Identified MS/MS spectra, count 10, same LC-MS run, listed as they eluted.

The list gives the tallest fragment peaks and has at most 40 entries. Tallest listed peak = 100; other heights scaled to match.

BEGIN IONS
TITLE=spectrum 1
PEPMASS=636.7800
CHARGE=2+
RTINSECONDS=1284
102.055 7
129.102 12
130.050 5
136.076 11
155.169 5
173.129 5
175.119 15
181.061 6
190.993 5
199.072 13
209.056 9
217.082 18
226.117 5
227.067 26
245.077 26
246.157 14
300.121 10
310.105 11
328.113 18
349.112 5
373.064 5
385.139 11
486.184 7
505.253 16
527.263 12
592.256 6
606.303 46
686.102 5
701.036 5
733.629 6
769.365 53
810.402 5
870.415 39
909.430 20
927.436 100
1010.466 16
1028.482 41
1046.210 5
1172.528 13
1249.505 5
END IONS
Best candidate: [+42.0106]-DSTGTYTC[+57.0215]VAR
Match probability: 99%
Calculated monoisotopic mass: 1271.5452 Da; Mass error: +0.2 ppm; Bond coverage: 8 of 10
Marked peaks: 130.05 [a(1)]; 136.08 [immonium Y]; 175.12 [y(1)]; 217.08 [a(2)]; 227.07 [b(2)-H2O]; 245.08 [b(2)]; 246.16 [y(2)]; 328.11 [b(3)-H2O]; 385.14 [b(4)-H2O]; 486.18 [b(5)-H2O]; 505.25 [y(4)]; 606.30 [y(5)]; 769.37 [y(6)]; 870.42 [y(7)]; 909.43 [y(8)-H2O]; 927.44 [y(8)]; 1010.47 [y(9)-H2O]; 1028.48 [y(9)]

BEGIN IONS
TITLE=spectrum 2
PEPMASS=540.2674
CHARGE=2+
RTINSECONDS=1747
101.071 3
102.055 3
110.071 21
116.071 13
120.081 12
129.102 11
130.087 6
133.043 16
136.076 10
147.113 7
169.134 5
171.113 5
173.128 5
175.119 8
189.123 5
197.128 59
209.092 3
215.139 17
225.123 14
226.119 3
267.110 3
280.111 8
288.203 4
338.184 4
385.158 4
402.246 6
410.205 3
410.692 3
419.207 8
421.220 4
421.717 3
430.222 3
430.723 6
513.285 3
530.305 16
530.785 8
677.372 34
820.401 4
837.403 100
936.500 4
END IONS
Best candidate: [+42.0106]-TVC[+57.0215]FQNLR
Match probability: 99%
Calculated monoisotopic mass: 1078.5230 Da; Mass error: -2.5 ppm; Bond coverage: 6 of 7
Marked peaks: 101.07 [immonium Q]; 116.07 [a(1)]; 120.08 [immonium F]; 133.04 [immonium C(cam)]; 175.12 [y(1)]; 215.14 [a(2)]; 225.12 [b(2)-H2O]; 288.20 [y(2)]; 385.16 [b(3)-H2O]; 402.25 [y(3)]; 410.69 [y(6)-NH3^2]; 419.21 [y(6)^2]; 530.31 [y(4)]; 677.37 [y(5)]; 837.40 [y(6)]

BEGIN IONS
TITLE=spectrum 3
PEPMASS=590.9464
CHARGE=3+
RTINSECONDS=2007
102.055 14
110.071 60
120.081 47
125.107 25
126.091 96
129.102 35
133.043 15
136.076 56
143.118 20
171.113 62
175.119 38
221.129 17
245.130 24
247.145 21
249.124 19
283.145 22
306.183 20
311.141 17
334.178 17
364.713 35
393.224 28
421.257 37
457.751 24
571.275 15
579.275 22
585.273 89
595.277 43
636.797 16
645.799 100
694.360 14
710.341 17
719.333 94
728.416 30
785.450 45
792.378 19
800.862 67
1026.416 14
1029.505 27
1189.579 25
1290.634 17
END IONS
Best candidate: [+42.0106]-KYFTC[+57.0215]DEGHGIFVR
Match probability: 99%
Calculated monoisotopic mass: 1769.8195 Da; Mass error: -1.2 ppm; Bond coverage: 10 of 13
Marked peaks: 102.06 [immonium E]; 110.07 [immonium H]; 120.08 [immonium F]; 133.04 [immonium C(cam)]; 136.08 [immonium Y]; 143.12 [a(1)]; 171.11 [b(1)]; 175.12 [y(1)]; 221.13 [internal FT-CO]; 247.15 [internal FV]; 249.12 [internal FT]; 283.15 [internal YF-CO]; 306.18 [a(2)]; 311.14 [internal YF]; 334.18 [b(2)]; 364.71 [y(6)^2]; 393.22 [y(7)^2]; 421.26 [y(3)]; 457.75 [y(8)^2]; 585.27 [precursor-NH3^3]; 595.28 [y(10)^2]; 636.80 [y(11)-H2O^2]; 645.80 [y(11)^2]; 710.34 [y(12)-H2O^2]; 719.33 [y(12)^2]; 728.42 [y(6)]; 785.45 [y(7)]; 800.86 [y(13)^2]; 1029.51 [y(9)]

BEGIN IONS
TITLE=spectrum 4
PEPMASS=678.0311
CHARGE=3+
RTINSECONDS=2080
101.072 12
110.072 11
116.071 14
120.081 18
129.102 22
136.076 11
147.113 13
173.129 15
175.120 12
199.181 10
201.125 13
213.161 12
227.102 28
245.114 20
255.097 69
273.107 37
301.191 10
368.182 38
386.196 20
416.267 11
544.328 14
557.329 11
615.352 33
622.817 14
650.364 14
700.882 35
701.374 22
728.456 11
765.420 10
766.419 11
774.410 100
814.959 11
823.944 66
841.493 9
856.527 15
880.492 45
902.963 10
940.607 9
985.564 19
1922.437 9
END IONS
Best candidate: [+42.0106]-TEIVFTGEKEQLAQAVAR
Match probability: 99%
Calculated monoisotopic mass: 2031.0637 Da; Mass error: +3.8 ppm; Bond coverage: 10 of 17
Marked peaks: 101.07 [immonium Q]; 116.07 [a(1)]; 120.08 [immonium F]; 175.12 [y(1)]; 213.16 [internal IV]; 245.11 [a(2)]; 255.10 [b(2)-H2O]; 273.11 [b(2)]; 368.18 [b(3)-H2O]; 386.20 [b(3)]; 416.27 [y(4)]; 544.33 [y(5)]; 557.33 [y(10)^2]; 615.35 [y(6)]; 650.36 [y(12)^2]; 700.88 [y(13)^2]; 765.42 [y(14)-H2O^2]; 774.41 [y(14)^2]; 823.94 [y(15)^2]; 880.49 [y(16)^2]

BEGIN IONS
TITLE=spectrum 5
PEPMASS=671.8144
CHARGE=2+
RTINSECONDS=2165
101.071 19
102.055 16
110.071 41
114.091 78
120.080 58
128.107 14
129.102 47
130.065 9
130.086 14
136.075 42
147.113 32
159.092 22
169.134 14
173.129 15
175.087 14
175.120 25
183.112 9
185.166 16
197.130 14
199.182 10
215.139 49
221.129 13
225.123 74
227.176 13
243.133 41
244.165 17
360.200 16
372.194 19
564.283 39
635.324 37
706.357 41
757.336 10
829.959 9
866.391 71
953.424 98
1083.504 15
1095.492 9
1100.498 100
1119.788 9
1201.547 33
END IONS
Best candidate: [+42.0106]-VTFSC[+57.0215]AAGFGQR
Match probability: 99%
Calculated monoisotopic mass: 1341.6136 Da; Mass error: +0.5 ppm; Bond coverage: 9 of 11
Marked peaks: 101.07 [immonium Q]; 114.09 [a(1)]; 120.08 [immonium F]; 175.12 [y(1)]; 215.14 [a(2)]; 225.12 [b(2)-H2O]; 243.13 [b(2)]; 360.20 [y(3)]; 372.19 [b(3)-H2O]; 564.28 [y(5)]; 635.32 [y(6)]; 706.36 [y(7)]; 866.39 [y(8)]; 953.42 [y(9)]; 1100.50 [y(10)]; 1201.55 [y(11)]

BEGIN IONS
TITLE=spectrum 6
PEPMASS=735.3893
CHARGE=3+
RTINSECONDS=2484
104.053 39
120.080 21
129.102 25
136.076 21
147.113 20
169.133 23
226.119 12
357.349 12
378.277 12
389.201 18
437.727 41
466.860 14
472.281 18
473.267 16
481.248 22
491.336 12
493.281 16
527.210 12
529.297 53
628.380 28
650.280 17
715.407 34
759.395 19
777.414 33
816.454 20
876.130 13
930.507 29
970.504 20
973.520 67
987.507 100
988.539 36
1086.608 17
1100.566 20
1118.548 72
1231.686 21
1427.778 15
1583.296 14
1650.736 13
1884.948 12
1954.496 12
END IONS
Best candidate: [+42.0106]-FKYPQAPVIMGNTSVGPEVK
Match probability: 99%
Calculated monoisotopic mass: 2203.1347 Da; Mass error: +5.1 ppm; Bond coverage: 13 of 19
Marked peaks: 104.05 [immonium M]; 120.08 [immonium F]; 129.10 [y(1)-H2O]; 136.08 [immonium Y]; 147.11 [y(1)]; 226.12 [internal PQ]; 389.20 [b(6)^2]; 437.73 [b(7)^2]; 472.28 [y(4)]; 481.25 [b(3)]; 493.28 [internal PQAPV]; 529.30 [y(5)]; 628.38 [y(6)]; 715.41 [y(7)]; 759.40 [b(6)-H2O]; 816.45 [y(8)]; 930.51 [y(9)]; 970.50 [y(10)-NH3]; 973.52 [b(8)]; 987.51 [y(10)]; 1086.61 [b(9)]; 1100.57 [y(11)-H2O]; 1118.55 [y(11)]; 1427.78 [y(14)]

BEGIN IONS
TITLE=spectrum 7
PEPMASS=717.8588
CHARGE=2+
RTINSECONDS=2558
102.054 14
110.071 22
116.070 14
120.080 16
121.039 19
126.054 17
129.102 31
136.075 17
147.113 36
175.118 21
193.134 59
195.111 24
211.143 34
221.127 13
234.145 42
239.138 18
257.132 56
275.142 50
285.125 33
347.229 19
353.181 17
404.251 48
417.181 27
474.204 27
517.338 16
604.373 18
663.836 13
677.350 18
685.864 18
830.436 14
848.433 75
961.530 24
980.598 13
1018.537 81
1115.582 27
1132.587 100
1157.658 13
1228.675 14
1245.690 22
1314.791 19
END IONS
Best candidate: [+42.0106]-M[+15.9949]LNGLEDSIGLSK
Match probability: 99%
Calculated monoisotopic mass: 1433.7072 Da; Mass error: -2.9 ppm; Bond coverage: 11 of 12
Marked peaks: 102.05 [immonium E]; 129.10 [y(1)-H2O]; 147.11 [y(1)]; 234.15 [y(2)]; 239.14 [b(2)-CH4SO]; 275.14 [a(2)]; 285.13 [b(2)-H2O]; 347.23 [y(3)]; 353.18 [b(3)-CH4SO]; 404.25 [y(4)]; 417.18 [b(3)]; 474.20 [b(4)]; 517.34 [y(5)]; 604.37 [y(6)]; 685.86 [precursor-CH4SO^2]; 830.44 [y(8)-H2O]; 848.43 [y(8)]; 961.53 [y(9)]; 1018.54 [y(10)]; 1132.59 [y(11)]; 1245.69 [y(12)]

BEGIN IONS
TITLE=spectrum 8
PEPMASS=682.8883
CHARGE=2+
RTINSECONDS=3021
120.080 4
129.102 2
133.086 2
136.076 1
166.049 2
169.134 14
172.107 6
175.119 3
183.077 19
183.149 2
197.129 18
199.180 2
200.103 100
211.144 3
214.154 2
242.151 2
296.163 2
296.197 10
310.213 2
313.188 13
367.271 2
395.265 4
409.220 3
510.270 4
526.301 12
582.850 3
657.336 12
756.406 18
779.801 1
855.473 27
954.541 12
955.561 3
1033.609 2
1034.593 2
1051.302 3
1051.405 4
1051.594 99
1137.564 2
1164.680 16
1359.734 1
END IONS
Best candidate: AQLPVVVFTFSR as its M+1 isotope
Match probability: 90%
Calculated monoisotopic mass: 1362.7660 Da; Bond coverage: 9 of 11
Marked peaks: 120.08 [immonium F]; 169.13 [internal PV-CO]; 172.11 [a(2)]; 175.12 [y(1)]; 183.08 [b(2)-NH3]; 183.15 [internal LP-CO]; 197.13 [internal PV]; 200.10 [b(2)]; 211.14 [internal LP]; 214.15 [internal QL-CO]; 242.15 [internal QL]; 296.16 [b(3)-NH3]; 296.20 [internal PVV]; 310.21 [internal LPV]; 313.19 [b(3)]; 395.27 [internal PVVV]; 409.22 [y(3)]; 510.27 [y(4)]; 526.30 [y(9)^2]; 657.34 [y(5)]; 756.41 [y(6)]; 855.47 [y(7)]; 954.54 [y(8)]; 955.56 [b(9)]; 1051.59 [y(9)]; 1164.68 [y(10)]

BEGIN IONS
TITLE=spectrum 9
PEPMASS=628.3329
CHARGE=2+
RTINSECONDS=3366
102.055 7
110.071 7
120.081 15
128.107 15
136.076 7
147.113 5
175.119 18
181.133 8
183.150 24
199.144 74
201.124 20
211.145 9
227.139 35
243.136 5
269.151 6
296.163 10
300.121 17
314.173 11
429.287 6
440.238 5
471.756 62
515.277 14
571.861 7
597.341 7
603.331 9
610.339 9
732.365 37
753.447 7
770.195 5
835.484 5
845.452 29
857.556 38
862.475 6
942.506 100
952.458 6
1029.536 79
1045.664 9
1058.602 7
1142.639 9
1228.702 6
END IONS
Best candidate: [+42.0106]-ALSPLEEWLR
Match probability: 90%
Calculated monoisotopic mass: 1254.6608 Da; Mass error: -7.6 ppm; Bond coverage: 7 of 9
Marked peaks: 102.06 [immonium E]; 175.12 [y(1)]; 183.15 [internal PL-CO]; 199.14 [a(2)]; 201.12 [internal LS]; 211.15 [internal PL]; 227.14 [b(2)]; 243.14 [internal LE]; 296.16 [b(3)-H2O]; 314.17 [b(3)]; 471.76 [y(7)^2]; 515.28 [y(8)^2]; 603.33 [y(4)]; 732.37 [y(5)]; 845.45 [y(6)]; 942.51 [y(7)]; 1029.54 [y(8)]; 1142.64 [y(9)]

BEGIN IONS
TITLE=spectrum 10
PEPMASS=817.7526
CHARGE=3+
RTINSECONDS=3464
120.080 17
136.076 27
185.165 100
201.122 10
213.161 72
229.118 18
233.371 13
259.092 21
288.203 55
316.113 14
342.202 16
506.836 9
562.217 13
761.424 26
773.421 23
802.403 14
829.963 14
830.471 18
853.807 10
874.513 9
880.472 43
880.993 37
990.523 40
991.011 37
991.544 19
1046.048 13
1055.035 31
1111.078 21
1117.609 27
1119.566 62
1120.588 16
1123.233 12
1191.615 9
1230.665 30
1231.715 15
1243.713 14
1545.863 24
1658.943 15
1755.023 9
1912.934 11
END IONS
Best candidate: IVEEGYTLSDILNEITKEDLR as its M+1 isotope
Match probability: 90%
Calculated monoisotopic mass: 2449.2588 Da; Bond coverage: 10 of 20
Marked peaks: 136.08 [immonium Y]; 185.17 [a(2)]; 213.16 [b(2)]; 229.12 [internal VE]; 259.09 [internal EE]; 288.20 [y(2)]; 316.11 [internal EEG]; 342.20 [b(3)]; 761.42 [y(6)]; 773.42 [y(13)^2]; 829.96 [y(14)^2]; 830.47 [y(14)^2 13C]; 874.51 [y(7)]; 880.47 [y(15)^2]; 990.52 [y(17)^2]; 1046.05 [y(18)-H2O^2]; 1055.04 [y(18)^2]; 1119.57 [y(19)^2]; 1230.67 [y(10)]

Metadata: Organism(s): Homo sapiens. Protease: trypsin. Acquired with HCD fragmentation.